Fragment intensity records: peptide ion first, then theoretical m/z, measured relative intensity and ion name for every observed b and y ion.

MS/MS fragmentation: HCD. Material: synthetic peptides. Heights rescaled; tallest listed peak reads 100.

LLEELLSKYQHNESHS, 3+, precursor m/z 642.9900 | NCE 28
106.050(4) = y1
227.175(33) = b2
243.109(9) = y2
330.141(7) = y3
355.646(3) = y6²⁺
356.218(8) = b3
459.183(2) = y4
485.261(14) = b4
501.207(2) = y8²⁺
565.255(10) = y9²⁺
573.226(8) = y5
598.345(6) = b5
608.771(35) = y10²⁺
665.313(46) = y11²⁺
710.285(10) = y6
721.855(31) = y12²⁺
786.376(62) = y13²⁺
799.415(8) = b13²⁺
838.344(2) = y7
850.897(100) = y14²⁺
907.439(34) = y15²⁺
1001.407(7) = y8
1129.502(2) = y9
1216.534(5) = y10

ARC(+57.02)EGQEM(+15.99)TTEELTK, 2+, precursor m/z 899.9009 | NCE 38
147.113(56) = y1
228.146(14) = b2
248.160(100) = y2
361.245(32) = y3
388.176(9) = b3
489.692(12) = b8²⁺
490.287(26) = y4
517.219(30) = b4
574.240(11) = b5
702.299(39) = b6
720.377(13) = y6
831.341(54) = b7
978.377(18) = b8
1180.472(10) = b10
1438.557(13) = b12

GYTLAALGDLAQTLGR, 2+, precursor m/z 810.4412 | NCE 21
175.119(5) = y1
232.140(33) = y2
322.140(10) = b3
345.224(10) = y3
446.272(14) = y4
506.261(14) = b5
574.331(14) = y5
577.298(24) = b6
645.368(24) = y6
649.875(10) = y13²⁺
690.382(43) = b7
747.404(10) = b8
758.452(5) = y7
873.479(24) = y8
930.500(100) = y9
975.515(10) = b10
1043.584(33) = y10
1046.552(5) = b11
1114.621(38) = y11
1174.610(5) = b12
1185.659(19) = y12

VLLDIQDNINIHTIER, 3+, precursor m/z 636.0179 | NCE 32
175.119(19) = y1
213.160(100) = b2
304.162(13) = y2
326.244(6) = b3
328.180(9) = y5²⁺
384.722(2) = y6²⁺
417.246(14) = y3
441.271(21) = b4
441.743(11) = y7²⁺
498.285(7) = y8²⁺
518.293(46) = y4
555.307(18) = y9²⁺
612.820(31) = y10²⁺
655.352(79) = y5
676.849(50) = y11²⁺
733.392(51) = y12²⁺
768.436(28) = y6
790.905(52) = y13²⁺
847.447(56) = y14²⁺
882.479(86) = y7
995.563(24) = y8
1109.606(30) = y9
1224.633(49) = y10
1352.692(21) = y11
1465.776(3) = y12

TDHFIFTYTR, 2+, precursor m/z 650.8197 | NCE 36
175.119(22) = y1
217.082(2) = b2
276.167(6) = y2
354.141(66) = b3
439.230(6) = y3
501.209(18) = b4
513.240(1) = b8²⁺
540.278(18) = y4
542.782(13) = y8²⁺
600.296(1) = y9²⁺
614.293(3) = b5
687.346(63) = y5
800.430(100) = y6
947.499(99) = y7
1084.557(6) = y8

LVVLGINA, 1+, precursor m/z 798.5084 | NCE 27
204.098(21) = y2
213.160(32) = b2
312.228(81) = b3
374.203(11) = y4
425.312(19) = b4
482.334(100) = b5
487.287(56) = y5
586.356(26) = y6
595.418(60) = b6
709.461(12) = b7

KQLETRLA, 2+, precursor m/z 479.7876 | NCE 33
203.139(3) = y2
257.161(7) = b2
359.240(3) = y3
370.245(3) = b3
378.722(4) = b6²⁺
435.264(2) = b7²⁺
460.288(33) = y4
589.330(29) = y5
702.414(100) = y6
830.473(82) = y7

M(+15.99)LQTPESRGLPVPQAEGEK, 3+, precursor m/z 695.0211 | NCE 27
147.113(3) = y1
261.127(28) = b2
333.177(5) = y3
379.688(19) = y7²⁺
389.185(26) = b3
462.219(3) = y4
477.748(12) = y9²⁺
480.234(1) = b8²⁺
490.233(13) = b4
508.745(10) = b9²⁺
533.257(2) = y5
565.287(15) = b10²⁺
613.814(6) = b11²⁺
640.852(1) = y12²⁺
663.348(4) = b12²⁺
684.367(11) = y13²⁺
716.328(1) = b6
748.889(2) = y14²⁺
758.368(52) = y7
797.415(94) = y15²⁺
847.939(88) = y16²⁺
857.436(2) = y8
904.454(11) = b17²⁺
911.968(100) = y17²⁺
954.489(37) = y9
968.510(15) = y18²⁺
1016.483(3) = b9
1129.567(13) = b10
1325.688(4) = b12

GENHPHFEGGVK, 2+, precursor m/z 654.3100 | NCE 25
410.180(40) = b7²⁺
438.173(60) = b4
561.278(40) = y10²⁺
870.447(100) = y8

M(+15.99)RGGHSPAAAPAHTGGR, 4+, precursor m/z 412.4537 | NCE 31
175.119(12) = y1
278.126(76) = b5²⁺
289.162(33) = y3
321.642(48) = b6²⁺
335.846(29) = y11³⁺
348.183(81) = y7²⁺
370.169(11) = b7²⁺
383.701(21) = y8²⁺
390.210(100) = y4
405.687(28) = b8²⁺
418.187(15) = b4
419.220(32) = y9²⁺
441.206(32) = b9²⁺
454.738(27) = y10²⁺
476.725(33) = b10²⁺
503.265(24) = y11²⁺
527.268(42) = y5
546.781(5) = y12²⁺
555.246(34) = b5
598.306(23) = y6
642.278(27) = b6
695.358(96) = y7
766.395(27) = y8
837.433(23) = y9
908.470(16) = y10

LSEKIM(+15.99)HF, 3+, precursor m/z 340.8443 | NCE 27
166.086(27) = y1
201.123(4) = b2
303.145(37) = y2
346.183(33) = y5²⁺
410.705(8) = y6²⁺
450.181(19) = y3
454.221(100) = y7²⁺
458.261(8) = b4
563.265(31) = y4
691.360(35) = y5
820.402(2) = y6

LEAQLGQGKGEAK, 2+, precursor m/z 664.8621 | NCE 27
147.113(12) = y1
218.150(32) = y2
243.134(49) = b2
314.171(15) = b3
347.193(2) = y3
404.214(14) = y4
442.230(28) = b4
444.251(2) = y9²⁺
508.280(13) = y10²⁺
532.309(3) = y5
543.799(100) = y11²⁺
555.314(15) = b5
589.330(20) = y6
591.809(2) = b12²⁺
608.320(25) = y12²⁺
612.335(4) = b6
717.389(6) = y7
740.394(4) = b7
774.410(82) = y8
797.415(1) = b8
887.495(44) = y9
925.510(3) = b9
982.532(2) = b10
1015.553(10) = y10
1086.590(28) = y11
1111.574(21) = b11
1182.611(8) = b12

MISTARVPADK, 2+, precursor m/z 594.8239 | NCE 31
147.113(13) = y1
245.132(22) = b2
262.140(12) = y2
332.164(4) = b3
333.177(2) = y3
429.246(2) = y8²⁺
430.230(17) = y4
472.762(18) = y9²⁺
529.298(20) = y5
660.350(8) = b6
685.399(4) = y6
756.436(8) = y7
759.418(12) = b7
857.484(13) = y8
927.508(15) = b9
944.516(100) = y9
1042.535(20) = b10
1057.600(10) = y10

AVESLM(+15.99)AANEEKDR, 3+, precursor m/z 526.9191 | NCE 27
171.113(26) = b2
175.119(3) = y1
300.155(3) = b3
387.187(1) = b4
395.688(1) = y6²⁺
418.241(1) = y3
431.207(3) = y7²⁺
466.725(8) = y8²⁺
540.243(17) = y9²⁺
547.283(2) = y4
596.785(12) = y10²⁺
640.301(38) = y11²⁺
676.326(2) = y5
704.822(100) = y12²⁺
754.357(3) = y13²⁺
790.369(4) = y6
861.406(4) = y7
932.443(5) = y8
1079.479(1) = y9